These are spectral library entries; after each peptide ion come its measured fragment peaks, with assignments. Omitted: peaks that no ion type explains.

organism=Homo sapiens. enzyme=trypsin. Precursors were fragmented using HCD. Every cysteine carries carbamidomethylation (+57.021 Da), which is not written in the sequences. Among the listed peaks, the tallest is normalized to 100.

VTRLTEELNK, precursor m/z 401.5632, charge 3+
102.055	7	Imm-E
129.102	21	y1-H2O
130.087	6	y1-NH3
147.113	13	y1
173.128	4	a2
201.124	2	b2
243.143	2	y4-H2O(2+)
244.130	7	y2-NH3
261.156	17	y2
341.699	2	b6-H2O(2+)
357.223	4	b3
374.240	7	y3
470.308	2	b4
472.287	3	internal-TRLT
485.270	2	y4-H2O
501.783	9	y8(2+)
503.282	8	y4
543.302	15	y9-H2O(2+)
552.307	100	y9(2+)
553.347	2	b5-H2O
571.356	5	b5
614.317	2	y5-H2O
632.329	7	y5
700.402	4	b6
Estimated confidence: confident, 99%